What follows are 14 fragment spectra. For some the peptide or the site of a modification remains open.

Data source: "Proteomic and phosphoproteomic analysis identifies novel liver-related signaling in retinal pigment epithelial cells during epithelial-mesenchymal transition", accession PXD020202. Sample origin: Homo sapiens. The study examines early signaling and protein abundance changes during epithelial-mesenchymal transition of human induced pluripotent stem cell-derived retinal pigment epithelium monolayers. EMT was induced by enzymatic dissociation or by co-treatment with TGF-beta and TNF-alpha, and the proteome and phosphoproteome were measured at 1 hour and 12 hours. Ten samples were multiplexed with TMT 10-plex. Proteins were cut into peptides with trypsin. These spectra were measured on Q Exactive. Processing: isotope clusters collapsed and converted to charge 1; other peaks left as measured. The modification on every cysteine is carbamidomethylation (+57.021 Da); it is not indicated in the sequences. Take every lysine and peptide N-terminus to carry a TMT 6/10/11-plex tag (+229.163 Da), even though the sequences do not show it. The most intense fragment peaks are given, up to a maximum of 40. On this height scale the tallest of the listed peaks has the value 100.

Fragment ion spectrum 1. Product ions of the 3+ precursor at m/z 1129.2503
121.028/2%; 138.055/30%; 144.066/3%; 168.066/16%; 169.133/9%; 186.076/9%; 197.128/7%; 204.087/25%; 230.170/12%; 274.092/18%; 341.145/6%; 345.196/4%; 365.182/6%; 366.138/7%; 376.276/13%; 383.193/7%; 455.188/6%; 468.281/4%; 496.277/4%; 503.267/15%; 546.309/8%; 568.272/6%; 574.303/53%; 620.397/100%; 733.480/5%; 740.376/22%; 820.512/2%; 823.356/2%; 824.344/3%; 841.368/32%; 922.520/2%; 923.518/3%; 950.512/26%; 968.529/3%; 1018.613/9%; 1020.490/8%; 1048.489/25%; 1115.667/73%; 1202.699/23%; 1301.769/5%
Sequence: DSAAPS(+79.97)PIPGADNLSADPVVSPPTSIPFK
P(correct): 90%
Close rivals: none
Intensity explained: 73%
Residues the ladder does not order: S2-A3, P5-I8, P9-V19, P23-T24, P27-F28
Peak assignments: 376.28 y1; 620.40 y3; 733.48 y4; 820.51 y5; 1018.61 y7; 1115.67 y8; 1202.70 y9; 1301.77 y10; 345.20 b1; 503.27 b3; 574.30 b4; 1048.49 b8; 740.38 b6-H3PO4; 950.51 b8-H3PO4; 546.31 a4; 1020.49 a8; 169.13 internal-PV-CO; 197.13 internal-PV; 341.15 internal-PGAD; 383.19 internal-ADPV; 455.19 internal-PGADN; 496.28 internal-PPTSI; 568.27 internal-PGADNL; 230.17 cleaved tag

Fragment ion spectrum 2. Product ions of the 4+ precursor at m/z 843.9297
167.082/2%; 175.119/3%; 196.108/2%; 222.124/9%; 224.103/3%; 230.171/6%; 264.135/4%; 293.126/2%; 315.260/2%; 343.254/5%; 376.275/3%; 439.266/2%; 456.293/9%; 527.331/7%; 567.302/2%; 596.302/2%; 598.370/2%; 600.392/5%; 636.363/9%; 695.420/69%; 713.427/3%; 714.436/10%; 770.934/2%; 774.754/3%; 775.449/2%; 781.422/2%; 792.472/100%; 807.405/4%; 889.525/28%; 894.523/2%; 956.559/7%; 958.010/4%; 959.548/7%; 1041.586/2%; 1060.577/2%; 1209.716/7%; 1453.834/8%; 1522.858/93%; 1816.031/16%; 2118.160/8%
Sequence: LSGINEIPRPFS(+79.97)PPVTSNTS(+79.97)PPPAAPLAR
P(correct): 40%
Close rivals: LSGINEIPRPFS(+79.97)PPVTS(+79.97)NTSPPPAAPLAR (15%); LSGINEIPRPFSPPVTS(+79.97)NTS(+79.97)PPPAAPLAR (10%); LSGINEIPRPFS(+79.97)PPVT(+79.97)SNTSPPPAAPLAR (10%)
Localization is not certain.
Peak assignments, assuming the first: 175.12 y1; 456.29 y4; 527.33 y5; 598.37 y6; 695.42 y7; 792.47 y8; 889.53 y9; 343.25 b1; 600.39 b4; 714.44 b5; 956.56 b7; 1209.72 b9; 1453.83 b11; 439.27 y4-NH3; 775.45 y8-NH3; 1522.86 b12-H3PO4; 1816.03 b15-H3PO4; 2118.16 b18-H3PO4; 315.26 a1; 596.30 internal-PPVTSN; 230.17 cleaved tag

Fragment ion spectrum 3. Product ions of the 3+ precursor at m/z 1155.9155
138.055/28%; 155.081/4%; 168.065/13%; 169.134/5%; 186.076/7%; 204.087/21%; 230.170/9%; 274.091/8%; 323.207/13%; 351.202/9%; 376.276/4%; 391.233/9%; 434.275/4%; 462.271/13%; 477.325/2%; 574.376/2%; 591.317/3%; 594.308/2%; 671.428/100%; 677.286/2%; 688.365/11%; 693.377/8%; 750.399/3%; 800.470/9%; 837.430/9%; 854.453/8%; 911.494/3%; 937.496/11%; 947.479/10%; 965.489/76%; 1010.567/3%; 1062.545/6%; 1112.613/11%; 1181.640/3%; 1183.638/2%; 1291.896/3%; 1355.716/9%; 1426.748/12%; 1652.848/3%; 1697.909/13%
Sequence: YGGSVGSQPPPVAPEPGPVPSS(+79.97)PSQEPPTK
P(correct): 95%
Close rivals: YGGSVGSQPPPVAPEPGPVPS(+79.97)SPSQEPPTK (5%)
Localization is not certain.
Intensity explained: 69%
Residues the ladder does not order: Y1-S4, P10-V12, P14-E15, P16-S22, P23-Q25
Peak assignments, assuming the first: 376.28 y1; 477.33 y2; 574.38 y3; 671.43 y4; 800.47 y5; 1112.61 y8; 594.31 b4; 693.38 b5; 750.40 b6; 837.43 b7; 965.49 b8; 1062.55 b9; 1355.72 b12; 1426.75 b13; 1652.85 b15; 1181.64 y9-H3PO4; 591.32 y9-H3PO4²⁺; 947.48 b8-H2O; 937.50 a8; 155.08 internal-PG; 351.20 internal-PGPV; 391.23 internal-PPPV; 462.27 internal-PPPVA; 230.17 cleaved tag

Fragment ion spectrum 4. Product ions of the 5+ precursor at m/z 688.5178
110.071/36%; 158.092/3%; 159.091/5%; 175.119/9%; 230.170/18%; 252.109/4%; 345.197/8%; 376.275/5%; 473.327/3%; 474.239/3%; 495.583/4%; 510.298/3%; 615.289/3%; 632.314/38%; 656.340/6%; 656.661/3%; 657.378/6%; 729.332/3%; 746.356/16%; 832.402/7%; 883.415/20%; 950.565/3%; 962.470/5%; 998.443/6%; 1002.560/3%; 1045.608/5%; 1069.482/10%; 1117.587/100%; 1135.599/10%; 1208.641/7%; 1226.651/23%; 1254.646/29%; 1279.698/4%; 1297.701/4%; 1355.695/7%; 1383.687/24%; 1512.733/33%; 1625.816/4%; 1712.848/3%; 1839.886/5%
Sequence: DGS(+79.97)SKSDHEELSGSSTNLADHNPSSWR
P(correct): 40%
Close rivals: DGSSKS(+79.97)DHEELSGSSTNLADHNPSSWR (30%); DGSS(+79.97)KSDHEELSGSSTNLADHNPSSWR (25%)
Localization is not certain.
Peak assignments, assuming the first: 175.12 y1; 632.31 y5; 746.36 y6; 883.42 y7; 998.44 y8; 1069.48 y9; 345.20 b1; 158.09 y1-NH3; 615.29 y5-NH3; 729.33 y6-NH3; 1002.56 b6-H3PO4; 1117.59 b7-H3PO4; 1254.65 b8-H3PO4; 1383.69 b9-H3PO4; 1512.73 b10-H3PO4; 1625.82 b11-H3PO4; 1712.85 b12-H3PO4; 252.11 internal-HN; 110.07 imm(H); 159.09 imm(W); 230.17 cleaved tag

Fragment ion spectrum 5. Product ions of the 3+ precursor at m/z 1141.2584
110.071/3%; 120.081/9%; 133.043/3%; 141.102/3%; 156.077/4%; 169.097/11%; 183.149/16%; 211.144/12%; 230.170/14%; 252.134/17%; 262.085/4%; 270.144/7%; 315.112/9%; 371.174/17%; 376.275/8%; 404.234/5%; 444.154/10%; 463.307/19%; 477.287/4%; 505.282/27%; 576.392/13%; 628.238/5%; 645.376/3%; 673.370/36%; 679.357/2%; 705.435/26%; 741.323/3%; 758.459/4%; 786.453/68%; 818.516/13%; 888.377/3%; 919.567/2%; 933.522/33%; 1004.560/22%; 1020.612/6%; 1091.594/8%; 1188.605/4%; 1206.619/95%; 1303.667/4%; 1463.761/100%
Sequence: SSTPAIFASDPATCPIIPGCETTIEISK
P(correct): 99%
Close rivals: none
Intensity explained: 97%
Residues the ladder does not order: S1-S2, P4-A5, A12-I17, P18-E21
Peak assignments: 376.28 y1; 463.31 y2; 576.39 y3; 705.44 y4; 818.52 y5; 919.57 y6; 1020.61 y7; 1463.76 y11; 404.23 b2; 505.28 b3; 673.37 b5; 786.45 b6; 933.52 b7; 1004.56 b8; 1091.59 b9; 1206.62 b10; 1303.67 b11; 1188.61 b10-H2O; 477.29 a3; 645.38 a5; 758.46 a6; 141.10 internal-PA-CO; 169.10 internal-PA; 183.15 internal-PI-CO; 211.14 internal-PI; 252.13 internal-TPA-H2O; 262.09 internal-TC; 270.14 internal-TPA; 315.11 internal-PGC; 371.17 internal-CPI; 444.15 internal-PGCE; 120.08 imm(F); 133.04 imm(C(cam)); 230.17 cleaved tag

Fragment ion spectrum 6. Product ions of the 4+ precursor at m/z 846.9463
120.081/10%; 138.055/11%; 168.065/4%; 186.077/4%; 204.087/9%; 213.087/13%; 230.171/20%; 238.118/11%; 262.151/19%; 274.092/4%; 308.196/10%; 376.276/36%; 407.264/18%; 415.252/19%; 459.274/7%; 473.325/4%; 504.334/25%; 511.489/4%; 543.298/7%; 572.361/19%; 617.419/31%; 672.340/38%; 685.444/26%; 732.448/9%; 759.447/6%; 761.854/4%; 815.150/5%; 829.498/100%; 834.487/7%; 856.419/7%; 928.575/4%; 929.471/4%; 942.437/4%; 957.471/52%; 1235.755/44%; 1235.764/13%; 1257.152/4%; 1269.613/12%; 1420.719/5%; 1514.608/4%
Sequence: SPEEPSTPGTVVSS(+79.97)PSISTPPIVPDIQK
P(correct): 35%
Close rivals: SPEEPSTPGT(+79.97)VVSSPSISTPPIVPDIQK (20%); SPEEPSTPGTVVS(+79.97)SPSISTPPIVPDIQK (10%); SPEEPSTPGTVVSSPSIST(+79.97)PPIVPDIQK (10%)
Localization is not certain.
Peak assignments, assuming the first: 376.28 y1; 504.33 y2; 617.42 y3; 732.45 y4; 829.50 y5; 415.25 y5²⁺; 928.58 y6; 1235.76 y9; 543.30 b3; 672.34 b4; 856.42 b6; 957.47 b7; 929.47 a7; 213.09 internal-PD; 308.20 internal-PPI; 407.26 internal-PPIV; 230.17 cleaved tag

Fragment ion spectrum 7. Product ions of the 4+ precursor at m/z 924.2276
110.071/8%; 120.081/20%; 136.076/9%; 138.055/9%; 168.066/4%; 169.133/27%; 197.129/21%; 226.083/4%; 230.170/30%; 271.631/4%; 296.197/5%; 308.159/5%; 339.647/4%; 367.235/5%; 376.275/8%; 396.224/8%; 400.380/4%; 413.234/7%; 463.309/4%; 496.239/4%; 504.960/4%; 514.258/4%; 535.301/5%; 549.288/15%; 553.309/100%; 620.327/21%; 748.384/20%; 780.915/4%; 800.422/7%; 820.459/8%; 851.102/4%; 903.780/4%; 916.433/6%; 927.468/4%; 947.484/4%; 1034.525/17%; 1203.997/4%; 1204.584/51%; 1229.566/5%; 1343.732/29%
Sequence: ATM(+15.99)AQNENVVVQPVVAENIPVIPLSDS(+79.97)PPPSR
P(correct): 50%
Close rivals: ATM(+15.99)AQNENVVVQPVVAENIPVIPLS(+79.97)DSPPPSR (10%)
Localization is not certain.
Peak assignments, assuming the first: 553.31 y5; 549.29 b3; 620.33 b4; 748.38 b5; 1204.58 b9; 535.30 y5-H2O; 1034.53 y10-H3PO4; 1343.73 y13-H3PO4; 927.47 b7-CH4SO; 169.13 internal-PV-CO; 197.13 internal-PV; 296.20 internal-PVV; 367.24 internal-PVVA; 230.17 cleaved tag

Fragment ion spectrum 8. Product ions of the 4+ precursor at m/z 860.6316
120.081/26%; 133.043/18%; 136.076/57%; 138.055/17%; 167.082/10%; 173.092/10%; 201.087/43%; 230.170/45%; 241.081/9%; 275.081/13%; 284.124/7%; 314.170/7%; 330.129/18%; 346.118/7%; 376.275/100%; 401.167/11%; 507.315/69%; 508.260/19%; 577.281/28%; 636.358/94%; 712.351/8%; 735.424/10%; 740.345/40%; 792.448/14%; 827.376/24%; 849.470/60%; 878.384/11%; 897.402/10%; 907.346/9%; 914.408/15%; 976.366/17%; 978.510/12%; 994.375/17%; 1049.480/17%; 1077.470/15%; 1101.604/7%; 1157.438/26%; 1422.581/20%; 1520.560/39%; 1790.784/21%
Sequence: YDS(+79.97)YSSYCNAVAEAEIEAEEGGVEMK
P(correct): 98%
Close rivals: none
Intensity explained: 84%
Residues the ladder does not order: Y1-D2, S3-A10, V11-E19
Peak assignments: 376.28 y1; 507.32 y2; 636.36 y3; 735.42 y4; 792.45 y5; 849.47 y6; 978.51 y7; 508.26 b2; 1520.56 b10; 577.28 b3-H3PO4; 740.35 b4-H3PO4; 827.38 b5-H3PO4; 907.35 b5-H2O; 914.41 b6-H3PO4; 994.38 b6-H2O; 1077.47 b7-H3PO4; 1157.44 b7-H2O; 1422.58 b10-H3PO4; 173.09 internal-AE-CO; 201.09 internal-AE; 275.08 internal-CN; 314.17 internal-AEI; 330.13 internal-EAE; 346.12 internal-CNA; 401.17 internal-AEAE; 133.04 imm(C(cam)); 136.08 imm(Y); 230.17 cleaved tag

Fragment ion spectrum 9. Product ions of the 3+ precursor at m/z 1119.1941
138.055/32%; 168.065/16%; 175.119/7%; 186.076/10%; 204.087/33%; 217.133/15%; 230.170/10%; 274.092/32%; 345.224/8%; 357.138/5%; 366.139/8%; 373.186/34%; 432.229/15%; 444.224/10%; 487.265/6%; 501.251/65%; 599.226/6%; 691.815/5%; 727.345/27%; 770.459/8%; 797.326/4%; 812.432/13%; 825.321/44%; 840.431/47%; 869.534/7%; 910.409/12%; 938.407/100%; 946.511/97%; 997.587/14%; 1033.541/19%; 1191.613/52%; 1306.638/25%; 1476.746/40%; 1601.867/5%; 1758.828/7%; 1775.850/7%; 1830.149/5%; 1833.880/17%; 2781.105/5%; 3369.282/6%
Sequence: SDS(+79.97)PEIPFQAAAGPSDGLDASSPGNSFVGLR
P(correct): 90%
Close rivals: none
Intensity explained: 73%
Residues the ladder does not order: S1-D2, P4-E5, P7-G13, P14-D16, G17-L18, A20-S21, P23-V28, G29-L30
Peak assignments: 175.12 y1; 345.22 y3; 946.51 y9; 1033.54 y10; 1191.61 y12; 1306.64 y13; 1476.75 y15; 1775.85 y18; 432.23 b2; 599.23 b3; 825.32 b5; 938.41 b6; 1758.83 y18-NH3; 501.25 b3-H3PO4; 727.35 b5-H3PO4; 840.43 b6-H3PO4; 797.33 a5; 910.41 a6; 357.14 internal-GPSD; 373.19 internal-PFQ; 444.22 internal-PFQA; 230.17 cleaved tag

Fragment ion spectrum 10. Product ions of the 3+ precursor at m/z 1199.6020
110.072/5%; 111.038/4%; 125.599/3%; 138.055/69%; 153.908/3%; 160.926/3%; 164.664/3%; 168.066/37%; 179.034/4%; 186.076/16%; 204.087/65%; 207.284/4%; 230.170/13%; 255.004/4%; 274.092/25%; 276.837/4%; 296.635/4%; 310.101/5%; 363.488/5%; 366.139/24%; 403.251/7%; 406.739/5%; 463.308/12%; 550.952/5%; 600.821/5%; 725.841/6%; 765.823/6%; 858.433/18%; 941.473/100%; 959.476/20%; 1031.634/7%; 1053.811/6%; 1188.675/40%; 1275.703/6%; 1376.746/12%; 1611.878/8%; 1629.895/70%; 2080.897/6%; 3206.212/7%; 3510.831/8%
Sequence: NSPMAQT(+79.97)PPCHLPNIPGVTSPGTLIEDSK
P(correct): 90%
Close rivals: none
Intensity explained: 45%
Residues the ladder does not order: N1-Q6, T7-H11, L12-I15, P16-V18, P21-D27, S28-K29
Peak assignments: 463.31 y2; 1188.68 y9; 1275.70 y10; 1376.75 y11; 1629.90 y14; 858.43 b6; 765.82 b11²⁺; 1611.88 y14-H2O; 941.47 b7-H3PO4; 403.25 a2; 110.07 imm(H); 230.17 cleaved tag

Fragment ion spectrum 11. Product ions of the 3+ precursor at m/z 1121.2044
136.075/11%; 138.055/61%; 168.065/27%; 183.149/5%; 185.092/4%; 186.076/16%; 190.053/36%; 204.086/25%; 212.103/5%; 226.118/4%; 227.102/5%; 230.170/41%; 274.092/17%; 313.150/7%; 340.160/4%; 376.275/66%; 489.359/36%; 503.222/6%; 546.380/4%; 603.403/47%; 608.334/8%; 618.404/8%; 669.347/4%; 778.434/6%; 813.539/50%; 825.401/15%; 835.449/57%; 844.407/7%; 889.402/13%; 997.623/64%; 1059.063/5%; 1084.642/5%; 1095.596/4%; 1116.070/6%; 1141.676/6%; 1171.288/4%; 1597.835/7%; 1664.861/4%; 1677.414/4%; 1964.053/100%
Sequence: M(+15.99)QNNSS(+79.97)PSISPNTSFTSDGSPSPLGGIK
P(correct): 50%
Close rivals: M(+15.99)QNNS(+79.97)SPSISPNTSFTSDGSPSPLGGIK (20%); M(+15.99)QNNSSPSIS(+79.97)PNTSFTSDGSPSPLGGIK (15%)
Localization is not certain.
Peak assignments, assuming the first: 376.28 y1; 489.36 y2; 546.38 y3; 603.40 y4; 813.54 y6; 997.62 y8; 1141.68 y10; 669.35 b4-CH4SO; 889.40 b6-H3PO4; 313.15 internal-PNT; 230.17 cleaved tag

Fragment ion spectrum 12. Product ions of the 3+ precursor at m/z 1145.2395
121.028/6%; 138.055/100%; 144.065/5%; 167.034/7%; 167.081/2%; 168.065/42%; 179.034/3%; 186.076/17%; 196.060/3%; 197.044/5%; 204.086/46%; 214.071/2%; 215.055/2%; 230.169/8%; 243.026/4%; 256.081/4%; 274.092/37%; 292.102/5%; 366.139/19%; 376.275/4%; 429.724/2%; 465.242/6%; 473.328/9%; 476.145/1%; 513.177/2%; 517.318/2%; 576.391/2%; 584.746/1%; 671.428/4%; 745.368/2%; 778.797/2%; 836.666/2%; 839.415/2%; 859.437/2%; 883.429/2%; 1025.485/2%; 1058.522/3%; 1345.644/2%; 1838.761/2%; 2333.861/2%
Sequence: SLSPEDAESLSVLSVPS(+79.97)PDTANQEPTPK
P(correct): 35%
Close rivals: SLSPEDAESLSVLSVPSPDT(+79.97)ANQEPTPK (10%); SLSPEDAESLSVLS(+79.97)VPSPDTANQEPTPK (10%)
Localization is not certain.
Peak assignments, assuming the first: 376.28 y1; 473.33 y2; 671.43 y4; 517.32 b3; 1058.52 b8; 230.17 cleaved tag

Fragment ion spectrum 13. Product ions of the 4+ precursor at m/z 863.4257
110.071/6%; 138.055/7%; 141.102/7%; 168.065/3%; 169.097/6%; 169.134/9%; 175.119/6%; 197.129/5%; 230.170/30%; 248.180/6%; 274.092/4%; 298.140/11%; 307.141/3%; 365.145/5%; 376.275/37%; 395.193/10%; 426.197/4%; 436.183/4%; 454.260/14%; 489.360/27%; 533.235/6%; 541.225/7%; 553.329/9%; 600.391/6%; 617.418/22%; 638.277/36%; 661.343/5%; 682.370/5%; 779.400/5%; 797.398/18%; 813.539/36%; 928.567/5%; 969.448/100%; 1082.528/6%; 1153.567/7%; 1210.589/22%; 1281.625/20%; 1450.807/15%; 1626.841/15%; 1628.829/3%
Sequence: SHVEDGDIAGAPASS(+79.97)PEAPPAEQDPVQLK
P(correct): 80%
Close rivals: SHVEDGDIAGAPAS(+79.97)SPEAPPAEQDPVQLK (20%)
Localization is not certain.
Peak assignments, assuming the first: 376.28 y1; 489.36 y2; 617.42 y3; 813.54 y5; 928.57 y6; 1450.81 y11; 454.26 b2; 553.33 b3; 682.37 b4; 797.40 b5; 969.45 b7; 1082.53 b8; 1153.57 b9; 1210.59 b10; 1281.63 b11; 600.39 y3-NH3; 141.10 internal-AP-CO; 169.10 internal-AP; 169.13 internal-PV-CO; 197.13 internal-PV; 298.14 internal-PEA; 395.19 internal-PEAP; 426.20 internal-PAEQ; 541.23 internal-PAEQD; 638.28 internal-PPAEQD; 110.07 imm(H); 230.17 cleaved tag

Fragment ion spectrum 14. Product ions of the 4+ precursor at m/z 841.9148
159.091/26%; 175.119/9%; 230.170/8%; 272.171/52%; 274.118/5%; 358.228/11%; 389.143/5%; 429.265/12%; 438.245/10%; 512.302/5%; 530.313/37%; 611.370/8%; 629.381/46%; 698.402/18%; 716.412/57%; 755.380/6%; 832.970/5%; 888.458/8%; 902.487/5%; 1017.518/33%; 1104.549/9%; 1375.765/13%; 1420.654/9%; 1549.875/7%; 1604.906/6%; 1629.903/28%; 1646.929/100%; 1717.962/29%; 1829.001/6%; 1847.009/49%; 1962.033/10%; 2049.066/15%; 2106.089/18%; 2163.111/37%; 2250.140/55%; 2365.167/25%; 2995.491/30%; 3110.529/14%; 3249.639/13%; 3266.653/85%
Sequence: QATVSWDSGGSDEAPPKPSRPGYPS(+79.97)PR
P(correct): 99%
Close rivals: none
Intensity explained: 81%
Residues the ladder does not order: G9-D12, E13-S25
Peak assignments: 175.12 y1; 272.17 y2; 358.23 b1; 429.27 b2; 530.31 b3; 629.38 b4; 716.41 b5; 902.49 b6; 1017.52 b7; 1104.55 b8; 1420.65 b12; 438.25 y4-H3PO4; 755.38 y7-H3PO4; 1549.88 y12-H3PO4; 1646.93 y13-H3PO4; 1717.96 y14-H3PO4; 1847.01 y15-H3PO4; 1962.03 y16-H3PO4; 2049.07 y17-H3PO4; 2106.09 y18-H3PO4; 2163.11 y19-H3PO4; 2250.14 y20-H3PO4; 2365.17 y21-H3PO4; 512.30 b3-H2O; 611.37 b4-H2O; 698.40 b5-H2O; 2995.49 b25-H3PO4; 274.12 internal-SW; 389.14 internal-SWD; 159.09 imm(W); 230.17 cleaved tag